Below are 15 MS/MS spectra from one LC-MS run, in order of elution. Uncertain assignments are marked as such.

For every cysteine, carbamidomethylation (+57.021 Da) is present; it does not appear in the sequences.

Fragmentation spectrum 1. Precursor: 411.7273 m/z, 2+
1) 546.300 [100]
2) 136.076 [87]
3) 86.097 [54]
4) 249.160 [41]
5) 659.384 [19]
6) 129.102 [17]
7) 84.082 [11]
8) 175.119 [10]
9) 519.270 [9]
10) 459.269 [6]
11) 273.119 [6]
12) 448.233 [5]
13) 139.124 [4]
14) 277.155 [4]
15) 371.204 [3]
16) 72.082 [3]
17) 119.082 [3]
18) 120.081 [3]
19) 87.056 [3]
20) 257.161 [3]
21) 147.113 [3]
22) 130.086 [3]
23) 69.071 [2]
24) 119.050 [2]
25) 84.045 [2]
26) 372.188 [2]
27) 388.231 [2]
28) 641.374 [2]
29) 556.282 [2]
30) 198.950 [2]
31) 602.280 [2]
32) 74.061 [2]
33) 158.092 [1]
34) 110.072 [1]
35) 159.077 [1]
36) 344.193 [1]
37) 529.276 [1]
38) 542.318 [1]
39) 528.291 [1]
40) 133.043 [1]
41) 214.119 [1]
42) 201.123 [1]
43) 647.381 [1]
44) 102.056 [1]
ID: YLSANVR
Conf.: 0.99
Modified residues: none
Matched intensity: 82%
Organism: Schistosoma mansoni
Neutral mass: 821.440 Da
Ions assigned: y1 at 175.119, y3 at 388.231, y4 at 459.269, y5 at 546.300, y6 at 659.384, b2 at 277.155, y1-NH3 at 158.092, y2-NH3 at 257.161, y3-NH3 at 371.204, y5-H2O at 528.291, y5-NH3 at 529.276, y6-H2O at 641.374, a2 at 249.160, int(SA) at 159.077, int(LS) at 201.123, int(NV) at 214.119, int(SAN) at 273.119, int(SANV) at 372.188, immonium V at 72.082, immonium L/I at 86.097, immonium N at 87.056, immonium Y at 136.076

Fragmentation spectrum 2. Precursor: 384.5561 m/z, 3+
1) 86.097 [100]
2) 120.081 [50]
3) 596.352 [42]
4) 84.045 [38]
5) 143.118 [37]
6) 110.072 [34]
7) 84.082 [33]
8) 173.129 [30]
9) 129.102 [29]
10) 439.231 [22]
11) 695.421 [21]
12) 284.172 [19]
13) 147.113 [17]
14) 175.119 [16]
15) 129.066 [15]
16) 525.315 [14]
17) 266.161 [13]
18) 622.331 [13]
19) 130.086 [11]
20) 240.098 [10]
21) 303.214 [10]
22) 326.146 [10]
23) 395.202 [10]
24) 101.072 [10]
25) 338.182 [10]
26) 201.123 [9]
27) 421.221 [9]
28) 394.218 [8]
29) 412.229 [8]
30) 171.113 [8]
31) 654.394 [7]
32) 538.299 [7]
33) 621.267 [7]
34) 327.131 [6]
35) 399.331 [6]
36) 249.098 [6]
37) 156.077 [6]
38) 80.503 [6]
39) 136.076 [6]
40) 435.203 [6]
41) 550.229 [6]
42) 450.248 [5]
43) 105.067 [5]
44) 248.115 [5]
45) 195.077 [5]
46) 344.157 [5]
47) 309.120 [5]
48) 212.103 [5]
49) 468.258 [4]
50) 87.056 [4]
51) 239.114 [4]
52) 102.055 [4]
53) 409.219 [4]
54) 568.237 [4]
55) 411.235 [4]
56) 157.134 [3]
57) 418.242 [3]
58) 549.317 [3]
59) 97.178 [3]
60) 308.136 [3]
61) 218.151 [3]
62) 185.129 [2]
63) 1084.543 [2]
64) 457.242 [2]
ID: QQSIVALQHK
Conf.: 0.99
Modified residues: none
Matched intensity: 70%
Organism: Schistosoma mansoni
Neutral mass: 1150.646 Da
Ions assigned: y1 at 147.113, y2 at 284.172, y3 at 412.229, y4 at 525.315, y5 at 596.352, y6 at 695.421, b3 at 344.157, b4 at 457.242, y1-H2O at 129.102, y1-NH3 at 130.086, y2-H2O at 266.161, y3-H2O at 394.218, y3-NH3 at 395.202, b2-H2O at 239.114, b2-NH3 at 240.098, b3-H2O at 326.146, b3-NH3 at 327.131, b4-H2O at 439.231, b5-H2O at 538.299, a1 at 101.072, int(VA-CO) at 143.118, int(AL-CO) at 157.134, int(VA) at 171.113, int(SI-CO) at 173.129, int(AL) at 185.129, int(SI) at 201.123, int(ALQH) at 450.248, immonium Q-NH3 at 84.045, immonium K-NH3 at 84.082, immonium L/I at 86.097, immonium H at 110.072

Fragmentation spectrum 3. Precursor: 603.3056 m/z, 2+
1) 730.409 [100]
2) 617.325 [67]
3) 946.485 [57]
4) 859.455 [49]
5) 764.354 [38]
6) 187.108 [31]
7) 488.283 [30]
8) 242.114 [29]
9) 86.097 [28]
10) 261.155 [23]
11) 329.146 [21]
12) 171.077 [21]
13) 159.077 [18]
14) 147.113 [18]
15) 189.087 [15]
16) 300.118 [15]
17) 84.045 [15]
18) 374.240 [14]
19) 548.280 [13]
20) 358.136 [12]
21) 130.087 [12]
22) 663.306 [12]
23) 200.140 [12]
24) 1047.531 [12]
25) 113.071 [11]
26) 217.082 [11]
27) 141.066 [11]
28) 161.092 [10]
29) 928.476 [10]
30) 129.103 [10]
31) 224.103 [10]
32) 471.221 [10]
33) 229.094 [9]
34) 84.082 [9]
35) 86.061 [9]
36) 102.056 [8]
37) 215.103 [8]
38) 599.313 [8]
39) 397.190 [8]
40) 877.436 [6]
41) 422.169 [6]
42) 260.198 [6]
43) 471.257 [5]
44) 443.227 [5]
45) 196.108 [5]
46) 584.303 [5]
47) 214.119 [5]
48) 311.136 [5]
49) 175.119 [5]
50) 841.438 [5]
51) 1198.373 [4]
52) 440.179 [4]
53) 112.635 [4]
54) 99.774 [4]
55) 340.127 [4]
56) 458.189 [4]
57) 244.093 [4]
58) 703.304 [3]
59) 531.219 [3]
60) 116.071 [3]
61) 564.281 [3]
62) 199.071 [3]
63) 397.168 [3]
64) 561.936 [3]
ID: GTTSEIENNIK
Conf.: 0.99
Modified residues: none
Matched intensity: 71%
Neutral mass: 1204.597 Da
Ions assigned: y1 at 147.113, y2 at 260.198, y3 at 374.240, y4 at 488.283, y5 at 617.325, y6 at 730.409, y7 at 859.455, y8 at 946.485, y9 at 1047.531, b2 at 159.077, y1-H2O at 129.103, y1-NH3 at 130.087, y4-NH3 at 471.257, y5-H2O at 599.313, y7-H2O at 841.438, y8-H2O at 928.476, b2-H2O at 141.066, b3-H2O at 242.114, b4-H2O at 329.146, b5-H2O at 458.189, int(TS-CO) at 161.092, int(TS-H2O) at 171.077, int(TS) at 189.087, int(SE-H2O) at 199.071, int(SE) at 217.082, int(NN) at 229.094, int(EN) at 244.093, int(ENN-H2O) at 340.127, int(ENN) at 358.136, int(IENN) at 471.221, immonium E-H2O at 84.045, immonium K-NH3 at 84.082, immonium L/I at 86.097, immonium E at 102.056
Probable co-eluting peptide: DVNLTDSNATR (2+), giving y1 at 175.119, b2 at 215.103, y5 at 548.280, y6 at 663.306, y7 at 764.354, y8 at 877.436

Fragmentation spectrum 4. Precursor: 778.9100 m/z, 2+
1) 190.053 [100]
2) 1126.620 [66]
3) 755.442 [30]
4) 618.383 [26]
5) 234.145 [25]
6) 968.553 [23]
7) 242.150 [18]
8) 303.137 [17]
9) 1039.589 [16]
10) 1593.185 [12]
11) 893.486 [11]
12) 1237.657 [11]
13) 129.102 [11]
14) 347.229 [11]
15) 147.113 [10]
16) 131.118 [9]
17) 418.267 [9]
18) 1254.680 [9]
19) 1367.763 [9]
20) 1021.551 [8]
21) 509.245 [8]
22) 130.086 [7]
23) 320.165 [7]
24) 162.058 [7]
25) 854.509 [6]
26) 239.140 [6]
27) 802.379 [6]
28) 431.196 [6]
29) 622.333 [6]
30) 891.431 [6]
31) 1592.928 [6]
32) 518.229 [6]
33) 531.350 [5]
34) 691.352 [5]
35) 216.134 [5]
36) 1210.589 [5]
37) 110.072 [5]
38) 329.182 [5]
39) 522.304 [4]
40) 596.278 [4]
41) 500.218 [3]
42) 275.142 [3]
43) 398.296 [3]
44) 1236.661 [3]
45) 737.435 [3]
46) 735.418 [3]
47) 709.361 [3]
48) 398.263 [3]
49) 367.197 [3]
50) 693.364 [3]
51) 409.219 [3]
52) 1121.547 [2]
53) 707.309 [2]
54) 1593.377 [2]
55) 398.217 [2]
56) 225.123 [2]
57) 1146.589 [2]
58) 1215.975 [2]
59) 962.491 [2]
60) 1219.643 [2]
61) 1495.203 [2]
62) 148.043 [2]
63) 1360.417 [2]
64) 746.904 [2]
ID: (ac)-M(ox)LQSANVHSLALSK
Conf.: 0.99
Modified residues: acetylation on the N-terminus and oxidation on M1
Matched intensity: 79%
Organism: Schistosoma mansoni
Neutral mass: 1555.805 Da
Ions assigned: y1 at 147.113, y2 at 234.145, y3 at 347.229, y4 at 418.267, y5 at 531.350, y6 at 618.383, y7 at 755.442, y8 at 854.509, y9 at 968.553, y10 at 1039.589, y11 at 1126.620, y12 at 1254.680, y13 at 1367.763, b1 at 190.053, b2 at 303.137, b3 at 431.196, b4 at 518.229, b7 at 802.379, b11 at 1210.589, y1-H2O at 129.102, y1-NH3 at 130.086, y2-H2O at 216.134, y7-H2O at 737.435, y12-H2O at 1236.661, y12-NH3 at 1237.657, b2-CH4SO at 239.140, b3-CH4SO at 367.197, b4-H2O at 500.218, b10-H2O at 1121.547, b11-CH4SO at 1146.589, a1 at 162.058, a2 at 275.142, int(LQ) at 242.150, int(LQS) at 329.182, int(HSLA) at 409.219, immonium H at 110.072

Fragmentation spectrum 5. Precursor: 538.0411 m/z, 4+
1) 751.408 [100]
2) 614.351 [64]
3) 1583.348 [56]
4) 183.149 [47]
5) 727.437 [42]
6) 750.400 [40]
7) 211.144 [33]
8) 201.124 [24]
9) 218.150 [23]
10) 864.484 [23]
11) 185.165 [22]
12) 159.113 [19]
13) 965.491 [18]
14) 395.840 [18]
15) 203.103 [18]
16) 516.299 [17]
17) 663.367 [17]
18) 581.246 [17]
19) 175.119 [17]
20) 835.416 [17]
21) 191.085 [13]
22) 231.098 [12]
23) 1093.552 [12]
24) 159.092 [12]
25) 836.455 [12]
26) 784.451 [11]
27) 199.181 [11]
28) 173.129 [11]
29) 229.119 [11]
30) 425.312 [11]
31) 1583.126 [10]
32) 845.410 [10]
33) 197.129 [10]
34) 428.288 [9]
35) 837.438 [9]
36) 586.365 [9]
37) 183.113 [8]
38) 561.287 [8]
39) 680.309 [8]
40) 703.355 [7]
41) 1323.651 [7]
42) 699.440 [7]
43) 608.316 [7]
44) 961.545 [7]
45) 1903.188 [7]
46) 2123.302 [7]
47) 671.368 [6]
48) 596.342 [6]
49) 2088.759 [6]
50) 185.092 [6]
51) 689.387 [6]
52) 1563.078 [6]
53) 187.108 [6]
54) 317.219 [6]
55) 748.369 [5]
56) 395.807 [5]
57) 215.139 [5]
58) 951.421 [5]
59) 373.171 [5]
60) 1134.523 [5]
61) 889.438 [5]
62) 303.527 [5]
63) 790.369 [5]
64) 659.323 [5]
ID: KLIDSGIVTEQEFKDEVAK
Conf.: 0.99
Modified residues: none
Matched intensity: 29%
Organism: Schistosoma mansoni
Neutral mass: 2148.135 Da
Ions assigned: y2 at 218.150, y3 at 317.219, y3^2 at 159.113, y5 at 561.287, y6 at 689.387, y7 at 836.455, y8 at 965.491, y9 at 1093.552, y11 at 1323.651, b6 at 614.351, b7 at 727.437, y2-NH3 at 201.124, y6-H2O at 671.368, y12-NH3^2 at 703.355, y16-NH3^2 at 889.438, b6-H2O at 596.342, a7 at 699.440, int(KDE) at 373.171
Probable co-eluting peptide: HRDGDVVGDFPMLR (3+), giving y1 at 175.119, y4 at 516.299, b5 at 581.246, y5 at 663.367, b6 at 680.309, y7 at 835.416

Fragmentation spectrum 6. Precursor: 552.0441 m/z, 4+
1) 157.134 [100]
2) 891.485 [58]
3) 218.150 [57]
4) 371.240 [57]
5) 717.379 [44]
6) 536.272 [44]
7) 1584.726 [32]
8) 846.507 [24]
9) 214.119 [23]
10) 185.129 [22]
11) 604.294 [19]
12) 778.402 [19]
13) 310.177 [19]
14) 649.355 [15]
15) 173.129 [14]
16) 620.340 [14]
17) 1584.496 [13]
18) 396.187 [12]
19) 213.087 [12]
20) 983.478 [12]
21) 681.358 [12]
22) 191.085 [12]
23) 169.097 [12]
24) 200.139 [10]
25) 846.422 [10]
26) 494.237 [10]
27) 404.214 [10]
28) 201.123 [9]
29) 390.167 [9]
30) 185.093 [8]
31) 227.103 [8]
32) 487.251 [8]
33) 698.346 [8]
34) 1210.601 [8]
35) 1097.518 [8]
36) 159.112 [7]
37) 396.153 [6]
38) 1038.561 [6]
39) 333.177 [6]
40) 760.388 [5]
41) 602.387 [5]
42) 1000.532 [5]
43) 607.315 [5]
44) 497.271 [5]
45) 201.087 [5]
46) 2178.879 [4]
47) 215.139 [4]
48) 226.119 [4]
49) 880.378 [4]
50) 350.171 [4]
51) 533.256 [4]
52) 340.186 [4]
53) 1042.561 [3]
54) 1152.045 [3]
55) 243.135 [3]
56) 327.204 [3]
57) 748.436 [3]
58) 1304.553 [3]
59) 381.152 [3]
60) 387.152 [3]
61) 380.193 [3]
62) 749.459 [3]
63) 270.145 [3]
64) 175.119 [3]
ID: AIPDKGVNSIINHELAEADAK
Conf.: 0.99
Modified residues: none
Matched intensity: 41%
Neutral mass: 2204.147 Da
Ions assigned: y2 at 218.150, y3 at 333.177, y4 at 404.214, y5 at 533.256, y6 at 604.294, y7 at 717.379, y8 at 846.422, y9 at 983.478, y10 at 1097.518, y11 at 1210.601, b2 at 185.129, y2-H2O at 200.139, y2-NH3 at 201.123, b8-NH3 at 778.402, a2 at 157.134, int(HEL) at 380.193, int(NHE) at 381.152, int(AEAD) at 387.152, int(INHE) at 494.237, int(PDKGV) at 497.271

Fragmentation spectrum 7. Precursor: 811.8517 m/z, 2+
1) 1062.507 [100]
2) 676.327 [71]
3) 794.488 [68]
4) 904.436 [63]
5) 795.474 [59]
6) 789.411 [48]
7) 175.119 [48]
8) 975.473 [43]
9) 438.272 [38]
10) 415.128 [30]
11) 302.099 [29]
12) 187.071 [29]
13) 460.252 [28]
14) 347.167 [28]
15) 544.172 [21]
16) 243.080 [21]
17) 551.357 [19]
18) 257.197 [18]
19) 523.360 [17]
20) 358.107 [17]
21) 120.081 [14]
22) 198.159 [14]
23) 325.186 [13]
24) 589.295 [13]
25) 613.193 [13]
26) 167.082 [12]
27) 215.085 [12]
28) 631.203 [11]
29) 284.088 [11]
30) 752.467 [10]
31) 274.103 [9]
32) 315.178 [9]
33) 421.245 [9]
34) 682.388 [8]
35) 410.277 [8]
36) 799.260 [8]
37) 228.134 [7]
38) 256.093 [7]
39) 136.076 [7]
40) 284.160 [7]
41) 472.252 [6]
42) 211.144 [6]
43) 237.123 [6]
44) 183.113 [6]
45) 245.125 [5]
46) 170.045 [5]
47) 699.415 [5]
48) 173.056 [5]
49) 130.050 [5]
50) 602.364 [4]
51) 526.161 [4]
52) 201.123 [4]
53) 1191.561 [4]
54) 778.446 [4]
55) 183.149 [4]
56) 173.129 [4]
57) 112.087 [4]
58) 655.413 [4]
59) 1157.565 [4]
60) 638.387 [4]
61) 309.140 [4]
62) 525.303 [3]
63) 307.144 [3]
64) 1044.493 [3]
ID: QMDGESADISEIGDR
Conf.: 0.99
Modified residues: none
Matched intensity: 59%
Neutral mass: 1621.689 Da
Ions assigned: y1 at 175.119, y3 at 347.167, y4 at 460.252, y5 at 589.295, y6 at 676.327, y7 at 789.411, y8 at 904.436, y9 at 975.473, y10 at 1062.507, y10-H2O at 1044.493, b2-NH3 at 243.080, b3-NH3 at 358.107, b4-NH3 at 415.128, b5-NH3 at 544.172, b6-NH3 at 631.203, int(DG) at 173.056, int(IS-CO) at 173.129, int(IS-H2O) at 183.113, int(GE) at 187.071, int(IS) at 201.123, int(GES-H2O) at 256.093, int(GES) at 274.103, int(DGE-H2O) at 284.088, int(DGE) at 302.099, immonium R-NH3 at 112.087

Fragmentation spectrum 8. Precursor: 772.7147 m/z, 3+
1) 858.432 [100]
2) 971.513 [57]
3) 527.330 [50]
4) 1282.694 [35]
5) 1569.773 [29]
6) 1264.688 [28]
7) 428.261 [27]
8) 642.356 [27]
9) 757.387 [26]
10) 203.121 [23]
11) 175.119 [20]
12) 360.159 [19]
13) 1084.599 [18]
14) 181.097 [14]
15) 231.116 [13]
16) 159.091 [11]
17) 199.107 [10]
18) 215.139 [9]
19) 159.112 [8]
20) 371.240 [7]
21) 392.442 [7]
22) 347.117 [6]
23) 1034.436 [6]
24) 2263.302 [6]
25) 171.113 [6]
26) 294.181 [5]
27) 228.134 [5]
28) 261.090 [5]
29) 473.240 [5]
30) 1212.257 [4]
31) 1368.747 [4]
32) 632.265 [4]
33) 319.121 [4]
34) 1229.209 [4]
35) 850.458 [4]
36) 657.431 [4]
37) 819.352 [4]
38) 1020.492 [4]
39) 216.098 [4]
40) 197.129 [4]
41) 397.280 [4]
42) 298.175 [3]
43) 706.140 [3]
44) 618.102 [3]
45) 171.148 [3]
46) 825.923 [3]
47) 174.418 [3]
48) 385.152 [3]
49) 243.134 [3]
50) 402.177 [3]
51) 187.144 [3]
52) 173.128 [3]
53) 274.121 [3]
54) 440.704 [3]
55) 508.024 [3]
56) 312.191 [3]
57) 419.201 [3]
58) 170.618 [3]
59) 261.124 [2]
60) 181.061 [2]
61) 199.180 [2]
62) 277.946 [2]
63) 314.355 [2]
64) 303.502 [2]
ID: VMELCWSQPTLLTDDVGPVR
Conf.: 0.99
Modified residues: only the fixed ones
Matched intensity: 80%
Organism: Schistosoma mansoni
Neutral mass: 2315.122 Da
Ions assigned: y1 at 175.119, y3 at 371.240, y4 at 428.261, y5 at 527.330, y6 at 642.356, y7 at 757.387, y8 at 858.432, y9 at 971.513, y10 at 1084.599, y12 at 1282.694, b2 at 231.116, b3 at 360.159, b4 at 473.240, b6 at 819.352, b8 at 1034.436, y12-H2O at 1264.688, a2 at 203.121, int(PT-CO) at 171.113, int(PT-H2O) at 181.097, int(TL-CO) at 187.144, int(PV) at 197.129, int(PT) at 199.107, int(TL) at 215.139, int(SQ) at 216.098, int(EL) at 243.134, int(ME) at 261.090, int(LC) at 274.121, int(PTL-H2O) at 294.181, int(PTL) at 312.191, int(CW-CO) at 319.121, int(CW) at 347.117, int(WSQ) at 402.177, immonium W at 159.091

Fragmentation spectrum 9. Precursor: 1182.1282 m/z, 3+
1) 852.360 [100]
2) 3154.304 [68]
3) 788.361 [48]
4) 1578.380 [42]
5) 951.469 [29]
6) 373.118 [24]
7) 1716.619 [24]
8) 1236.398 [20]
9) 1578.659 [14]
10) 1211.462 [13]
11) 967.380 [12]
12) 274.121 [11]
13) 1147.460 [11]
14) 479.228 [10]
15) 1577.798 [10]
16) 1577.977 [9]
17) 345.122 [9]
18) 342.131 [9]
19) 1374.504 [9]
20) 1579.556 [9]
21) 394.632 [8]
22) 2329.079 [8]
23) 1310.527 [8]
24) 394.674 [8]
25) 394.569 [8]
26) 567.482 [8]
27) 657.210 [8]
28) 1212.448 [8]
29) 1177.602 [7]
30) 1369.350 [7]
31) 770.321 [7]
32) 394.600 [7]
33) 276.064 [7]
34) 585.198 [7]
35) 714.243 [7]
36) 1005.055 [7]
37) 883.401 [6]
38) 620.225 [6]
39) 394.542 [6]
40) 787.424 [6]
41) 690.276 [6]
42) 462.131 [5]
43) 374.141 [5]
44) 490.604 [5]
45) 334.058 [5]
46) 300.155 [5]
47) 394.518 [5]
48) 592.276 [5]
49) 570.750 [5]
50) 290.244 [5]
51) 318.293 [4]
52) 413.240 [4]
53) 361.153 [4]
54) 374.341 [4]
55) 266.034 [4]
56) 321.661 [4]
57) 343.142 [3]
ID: ICLSFDFICDGEPDCPDEYDEDPEM(ox)CTAK
Conf.: 0.90
Modified residues: oxidation on M25
Matched intensity: 42%
Organism: Schistosoma mansoni
Neutral mass: 3543.363 Da
Ions assigned: y4 at 479.228, y7 at 852.360, y8 at 967.380, y10 at 1211.462, y11 at 1374.504, y26^2 at 1579.556, b2 at 274.121, b7 at 883.401, y7-CH4SO at 788.361, y10-CH4SO at 1147.460, y11-CH4SO at 1310.527, int(EPD) at 342.131, int(CLS-H2O) at 343.142, int(CLS) at 361.153, int(PDC) at 373.118, int(CDGE) at 462.131, int(PDCPD) at 585.198, int(PDCPDE) at 714.243

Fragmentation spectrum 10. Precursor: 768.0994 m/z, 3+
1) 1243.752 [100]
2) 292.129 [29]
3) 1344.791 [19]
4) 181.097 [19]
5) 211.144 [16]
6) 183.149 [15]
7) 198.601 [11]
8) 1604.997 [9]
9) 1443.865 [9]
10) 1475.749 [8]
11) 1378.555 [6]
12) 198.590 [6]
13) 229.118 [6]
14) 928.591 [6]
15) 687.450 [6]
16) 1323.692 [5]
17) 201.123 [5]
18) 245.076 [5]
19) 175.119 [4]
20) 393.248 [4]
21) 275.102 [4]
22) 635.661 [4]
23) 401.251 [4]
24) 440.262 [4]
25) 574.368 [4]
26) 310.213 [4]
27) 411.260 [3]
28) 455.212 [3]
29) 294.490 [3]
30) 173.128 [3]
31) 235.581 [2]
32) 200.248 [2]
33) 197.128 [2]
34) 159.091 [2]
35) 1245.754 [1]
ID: YQIDEPIVTPFAQILASLRK
Conf.: 0.90
Modified residues: none
Matched intensity: 71%
Neutral mass: 2301.276 Da
Ions assigned: y5 at 574.368, y6 at 687.450, y8 at 928.591, y11 at 1243.752, y12 at 1344.791, y13 at 1443.865, b2 at 292.129, b2-NH3 at 275.102, int(VT-CO) at 173.128, int(PI-CO) at 183.149, int(VT) at 201.123, int(PI) at 211.144, int(ID) at 229.118, int(DE) at 245.076, int(PIV) at 310.213, int(PIVT) at 411.260, int(IDEP) at 455.212

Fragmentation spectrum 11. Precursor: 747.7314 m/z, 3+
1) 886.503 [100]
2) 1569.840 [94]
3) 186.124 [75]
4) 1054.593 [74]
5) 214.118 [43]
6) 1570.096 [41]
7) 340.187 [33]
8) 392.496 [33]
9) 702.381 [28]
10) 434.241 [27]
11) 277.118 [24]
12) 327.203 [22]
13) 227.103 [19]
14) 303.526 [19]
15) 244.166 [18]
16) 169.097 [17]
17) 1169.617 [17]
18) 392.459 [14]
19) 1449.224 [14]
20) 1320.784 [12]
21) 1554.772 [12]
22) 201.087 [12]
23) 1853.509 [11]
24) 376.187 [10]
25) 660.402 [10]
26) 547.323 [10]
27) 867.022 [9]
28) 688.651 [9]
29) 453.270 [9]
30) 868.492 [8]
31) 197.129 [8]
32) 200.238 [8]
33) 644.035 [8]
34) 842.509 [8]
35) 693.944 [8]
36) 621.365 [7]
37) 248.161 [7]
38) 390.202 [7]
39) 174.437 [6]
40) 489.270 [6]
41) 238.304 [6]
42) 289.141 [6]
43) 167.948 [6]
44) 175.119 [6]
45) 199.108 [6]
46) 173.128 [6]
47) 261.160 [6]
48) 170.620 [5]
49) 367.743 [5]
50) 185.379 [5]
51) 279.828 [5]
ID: NVIFEVVAEADPAPEILWTK
Conf.: 0.99
Modified residues: none
Matched intensity: 59%
Neutral mass: 2240.172 Da
Ions assigned: y2 at 248.161, y3 at 434.241, y4 at 547.323, y5 at 660.402, y7 at 886.503, y9 at 1054.593, y10 at 1169.617, b2 at 214.118, b3 at 327.203, b6 at 702.381, y7-H2O at 868.492, a2 at 186.124, int(PA) at 169.097, int(PE-CO) at 199.108, int(AE) at 201.087, int(PE) at 227.103, int(IF) at 261.160, int(FE) at 277.118, int(PEI) at 340.187, int(FEV) at 376.187, int(IFE) at 390.202, int(PEIL) at 453.270, int(VIFE) at 489.270

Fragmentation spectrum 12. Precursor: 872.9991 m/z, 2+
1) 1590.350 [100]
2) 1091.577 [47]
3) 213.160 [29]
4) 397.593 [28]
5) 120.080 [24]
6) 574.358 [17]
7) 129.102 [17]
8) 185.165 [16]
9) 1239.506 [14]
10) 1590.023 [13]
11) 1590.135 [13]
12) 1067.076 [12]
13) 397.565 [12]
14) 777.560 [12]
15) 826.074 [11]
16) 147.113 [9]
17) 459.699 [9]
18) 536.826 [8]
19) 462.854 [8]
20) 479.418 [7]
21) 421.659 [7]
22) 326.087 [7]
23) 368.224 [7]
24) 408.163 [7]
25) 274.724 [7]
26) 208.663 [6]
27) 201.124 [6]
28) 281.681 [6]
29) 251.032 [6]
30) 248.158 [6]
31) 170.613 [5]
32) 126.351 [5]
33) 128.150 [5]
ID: VLLTNLGSEMISNLLK
Conf.: 0.90
Modified residues: none
Matched intensity: 28%
Neutral mass: 1743.984 Da
Ions assigned: y1 at 147.113, y5 at 574.358, y10 at 1091.577, b2 at 213.160, y1-H2O at 129.102, a2 at 185.165

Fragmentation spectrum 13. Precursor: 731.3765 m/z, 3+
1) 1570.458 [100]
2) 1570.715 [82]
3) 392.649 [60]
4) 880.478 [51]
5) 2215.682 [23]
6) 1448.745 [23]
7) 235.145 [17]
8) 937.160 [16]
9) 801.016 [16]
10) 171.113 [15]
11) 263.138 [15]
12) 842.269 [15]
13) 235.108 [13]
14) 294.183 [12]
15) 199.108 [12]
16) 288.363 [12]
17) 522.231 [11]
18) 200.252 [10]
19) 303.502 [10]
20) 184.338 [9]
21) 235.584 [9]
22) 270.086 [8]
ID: YVEESFVPTFISTIGIDFK
Conf.: 0.60
Neutral mass: 2191.108 Da
Ions assigned: y2 at 294.183, y8 at 880.478, b2 at 263.138, a2 at 235.145

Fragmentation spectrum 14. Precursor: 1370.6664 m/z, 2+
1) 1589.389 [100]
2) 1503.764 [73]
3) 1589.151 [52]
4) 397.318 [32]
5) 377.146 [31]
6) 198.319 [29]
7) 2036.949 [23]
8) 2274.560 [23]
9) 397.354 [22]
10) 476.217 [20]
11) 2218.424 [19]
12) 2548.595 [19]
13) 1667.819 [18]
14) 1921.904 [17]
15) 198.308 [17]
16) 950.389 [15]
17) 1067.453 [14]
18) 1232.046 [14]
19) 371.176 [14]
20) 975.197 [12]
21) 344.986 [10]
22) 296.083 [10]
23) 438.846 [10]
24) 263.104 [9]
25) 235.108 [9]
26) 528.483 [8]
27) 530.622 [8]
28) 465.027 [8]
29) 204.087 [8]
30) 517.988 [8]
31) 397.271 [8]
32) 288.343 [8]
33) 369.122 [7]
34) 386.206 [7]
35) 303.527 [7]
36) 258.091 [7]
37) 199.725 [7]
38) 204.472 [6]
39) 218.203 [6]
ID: DFNVVEPCLYPIIIQFDQEEGSK
Conf.: 0.60
Neutral mass: 2739.318 Da
Ions assigned: y9 at 1067.453, y13 at 1503.764, b2 at 263.104, b3 at 377.146, b4 at 476.217, y16-H2O at 1921.904, a2 at 235.108, int(PCL) at 371.176

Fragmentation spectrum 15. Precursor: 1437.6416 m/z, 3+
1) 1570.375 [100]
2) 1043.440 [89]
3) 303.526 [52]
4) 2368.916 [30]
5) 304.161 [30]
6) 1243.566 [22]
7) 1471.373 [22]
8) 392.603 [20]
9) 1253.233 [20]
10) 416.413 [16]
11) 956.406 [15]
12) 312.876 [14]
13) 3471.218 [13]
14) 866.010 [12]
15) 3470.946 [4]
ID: AICQPDEGIFLDYSGQDLETEESDELLTVSNEFFDER
Conf.: 0.60
Neutral mass: 4309.903 Da
Ions assigned: y2 at 304.161, y7 at 956.406, y8 at 1043.440, y10 at 1243.566

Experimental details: The specimen is from Schistosoma mansoni. Conditions of this sample: material: esophageal fragment; time: adult, 45 days after mouse infection. Proteins were subjected to digestion with trypsin.